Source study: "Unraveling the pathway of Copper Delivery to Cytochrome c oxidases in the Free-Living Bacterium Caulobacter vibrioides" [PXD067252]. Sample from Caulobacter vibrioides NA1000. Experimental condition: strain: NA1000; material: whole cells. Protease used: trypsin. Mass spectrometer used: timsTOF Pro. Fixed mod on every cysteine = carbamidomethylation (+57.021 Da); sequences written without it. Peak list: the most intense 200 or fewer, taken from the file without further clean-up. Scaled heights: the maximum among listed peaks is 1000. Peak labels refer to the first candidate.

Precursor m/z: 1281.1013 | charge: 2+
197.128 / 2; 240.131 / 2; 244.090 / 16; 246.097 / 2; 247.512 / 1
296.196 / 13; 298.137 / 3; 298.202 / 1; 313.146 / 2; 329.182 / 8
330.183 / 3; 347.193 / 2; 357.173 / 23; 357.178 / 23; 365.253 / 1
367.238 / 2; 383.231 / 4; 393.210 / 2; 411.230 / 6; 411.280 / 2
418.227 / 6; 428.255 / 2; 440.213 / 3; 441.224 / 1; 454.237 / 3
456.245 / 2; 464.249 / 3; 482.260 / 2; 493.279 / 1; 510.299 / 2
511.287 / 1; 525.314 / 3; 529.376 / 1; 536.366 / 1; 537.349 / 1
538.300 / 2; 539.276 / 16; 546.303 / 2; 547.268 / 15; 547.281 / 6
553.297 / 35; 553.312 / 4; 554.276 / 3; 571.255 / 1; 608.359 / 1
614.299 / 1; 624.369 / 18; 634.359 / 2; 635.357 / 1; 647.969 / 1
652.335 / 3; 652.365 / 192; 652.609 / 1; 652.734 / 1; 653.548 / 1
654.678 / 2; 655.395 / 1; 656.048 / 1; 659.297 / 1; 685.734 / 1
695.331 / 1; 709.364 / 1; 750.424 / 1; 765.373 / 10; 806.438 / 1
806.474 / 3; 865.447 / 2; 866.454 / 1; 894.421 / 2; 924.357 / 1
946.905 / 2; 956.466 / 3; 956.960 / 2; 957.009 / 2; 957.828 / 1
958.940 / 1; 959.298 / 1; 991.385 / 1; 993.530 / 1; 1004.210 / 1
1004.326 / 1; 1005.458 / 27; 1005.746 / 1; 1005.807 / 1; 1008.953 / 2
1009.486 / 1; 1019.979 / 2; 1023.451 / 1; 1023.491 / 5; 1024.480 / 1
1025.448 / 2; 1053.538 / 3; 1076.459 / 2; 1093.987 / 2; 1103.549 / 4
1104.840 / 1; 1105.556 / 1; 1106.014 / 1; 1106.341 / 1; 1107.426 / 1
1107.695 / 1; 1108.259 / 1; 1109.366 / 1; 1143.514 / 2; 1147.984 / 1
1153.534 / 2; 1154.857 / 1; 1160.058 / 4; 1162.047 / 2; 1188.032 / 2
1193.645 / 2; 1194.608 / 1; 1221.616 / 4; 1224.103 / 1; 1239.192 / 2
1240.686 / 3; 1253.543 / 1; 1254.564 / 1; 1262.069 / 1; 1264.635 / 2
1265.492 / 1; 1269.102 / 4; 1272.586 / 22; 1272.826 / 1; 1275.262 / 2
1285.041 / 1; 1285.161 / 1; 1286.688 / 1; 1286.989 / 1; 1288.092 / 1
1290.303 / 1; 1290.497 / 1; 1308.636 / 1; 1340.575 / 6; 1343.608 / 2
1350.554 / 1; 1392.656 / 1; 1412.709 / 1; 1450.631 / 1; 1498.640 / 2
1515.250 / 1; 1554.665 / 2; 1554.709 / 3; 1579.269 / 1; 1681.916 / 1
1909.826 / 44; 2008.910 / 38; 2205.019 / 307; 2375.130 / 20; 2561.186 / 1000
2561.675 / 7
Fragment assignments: 347.193: y3 +AEK; 418.227: y4 +A; 547.268: y5 +E; 765.373: y7 +AF; 894.421: y8 +E; 1023.451: y9 +E; 1253.543: y11 +TE; 1340.575: y12 +S; 1909.826: y19; 2008.910: y20 +V; 2205.019: y22 +PV; 2375.130: y24 +GI; 244.090: b3 +DAG; 357.178: b4 +I; 454.237: b5 +P; 553.297: b6 +V; 652.365: b7 +V; 806.438: b9 +PG; 1221.616: b14; 1308.636: b15 +S; 329.182: y3-18; 1005.458: y9-18; 946.905: y19-17^2+; 1093.987: y22-18^2+; 634.359: b7-18; 624.369: a7; 1272.586: precursor-17^2+; 2561.186: precursor; 197.128: int PV; 296.196: int PVV; 330.183: y3-18 M+1; 635.357: b7-18 M+1
Suggested sequence: DAGIPVVPGSDGGVSTEEEAFEAAEK, 60% / other, 40%